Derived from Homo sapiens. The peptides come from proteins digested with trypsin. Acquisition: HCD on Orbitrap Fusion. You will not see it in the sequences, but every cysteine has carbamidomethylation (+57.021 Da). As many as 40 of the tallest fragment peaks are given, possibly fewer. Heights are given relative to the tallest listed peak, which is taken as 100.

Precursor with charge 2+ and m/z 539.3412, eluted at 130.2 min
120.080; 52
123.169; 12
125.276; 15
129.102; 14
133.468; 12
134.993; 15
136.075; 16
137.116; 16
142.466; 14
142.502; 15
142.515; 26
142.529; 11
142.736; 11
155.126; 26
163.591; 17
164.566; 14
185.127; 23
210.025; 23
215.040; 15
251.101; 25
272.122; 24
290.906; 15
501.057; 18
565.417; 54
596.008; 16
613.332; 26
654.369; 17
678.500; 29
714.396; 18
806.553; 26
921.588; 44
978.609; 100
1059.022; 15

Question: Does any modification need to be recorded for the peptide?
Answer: Yes, the following: a heavy SILAC label on K10.

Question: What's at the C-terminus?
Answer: K, lysine.

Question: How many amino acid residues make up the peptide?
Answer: 10 residues.

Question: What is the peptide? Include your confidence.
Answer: VGDQILLAIK(+8)
Estimated probability: 99%
Other contenders: none

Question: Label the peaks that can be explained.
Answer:
y9: 978.609
y5: 565.417
y8: 921.588
y6: 678.500
y7: 806.553
y1: 155.126
b3: 272.122
int(LA): 185.127
y1-H2O: 137.116
a2: 129.102

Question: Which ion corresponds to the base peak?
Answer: m/z 978.609 corresponds to y9, i.e. the last 9 residues (GDQILLAIK), charge 1+.